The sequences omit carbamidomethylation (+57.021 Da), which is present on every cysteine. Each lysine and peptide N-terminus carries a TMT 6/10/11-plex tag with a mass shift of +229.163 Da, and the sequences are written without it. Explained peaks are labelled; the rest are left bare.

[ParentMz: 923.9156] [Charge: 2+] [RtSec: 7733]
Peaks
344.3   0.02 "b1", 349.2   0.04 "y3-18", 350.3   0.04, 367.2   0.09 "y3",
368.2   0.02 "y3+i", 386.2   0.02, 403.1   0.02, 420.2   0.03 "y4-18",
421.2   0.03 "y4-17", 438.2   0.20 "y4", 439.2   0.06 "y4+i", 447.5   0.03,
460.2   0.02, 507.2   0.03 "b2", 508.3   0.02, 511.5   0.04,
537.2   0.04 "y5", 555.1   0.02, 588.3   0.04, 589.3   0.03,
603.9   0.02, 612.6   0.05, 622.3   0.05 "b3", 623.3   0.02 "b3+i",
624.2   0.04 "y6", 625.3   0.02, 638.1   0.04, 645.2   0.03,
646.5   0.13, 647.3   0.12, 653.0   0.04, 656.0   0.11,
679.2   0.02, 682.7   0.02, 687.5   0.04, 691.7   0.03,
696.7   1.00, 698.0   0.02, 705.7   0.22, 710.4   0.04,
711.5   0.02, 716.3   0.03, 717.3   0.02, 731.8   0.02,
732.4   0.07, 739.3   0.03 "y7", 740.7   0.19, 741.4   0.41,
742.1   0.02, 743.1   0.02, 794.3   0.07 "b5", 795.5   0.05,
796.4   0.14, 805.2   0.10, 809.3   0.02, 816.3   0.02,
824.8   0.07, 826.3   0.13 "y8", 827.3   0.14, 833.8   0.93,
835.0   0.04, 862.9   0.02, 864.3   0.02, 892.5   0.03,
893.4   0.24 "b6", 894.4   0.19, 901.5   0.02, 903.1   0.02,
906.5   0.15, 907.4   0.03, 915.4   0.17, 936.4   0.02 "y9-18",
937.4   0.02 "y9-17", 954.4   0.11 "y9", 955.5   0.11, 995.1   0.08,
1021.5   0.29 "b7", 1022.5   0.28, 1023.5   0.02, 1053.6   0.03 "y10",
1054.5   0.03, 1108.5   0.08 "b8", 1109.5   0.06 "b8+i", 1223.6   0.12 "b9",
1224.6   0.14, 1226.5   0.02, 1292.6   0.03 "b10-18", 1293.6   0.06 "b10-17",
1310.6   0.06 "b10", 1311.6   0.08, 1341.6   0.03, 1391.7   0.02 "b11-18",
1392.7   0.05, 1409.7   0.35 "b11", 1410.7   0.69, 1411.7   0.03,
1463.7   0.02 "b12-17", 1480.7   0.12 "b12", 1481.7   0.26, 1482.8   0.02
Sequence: NYDGDVQSDSVAQGY (secure)
Mass error: -2.9 ppm | Share of listed intensity explained: 27% | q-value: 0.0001 | Specificity: one end was not made by the enzyme

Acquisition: The sample derives from Rattus norvegicus. Conditions of this sample: strain: Han Wistar (RjHan:WI); time: 12 weeks on diet; diet: CDAA and CSAA animals mixed in one TMT plex. Enzyme used for proteolysis: trypsin. The peptide ions were fragmented by CID; the mass spectrometer was Orbitrap Fusion Lumos. Fragment m/z values are accurate only to about 0.5.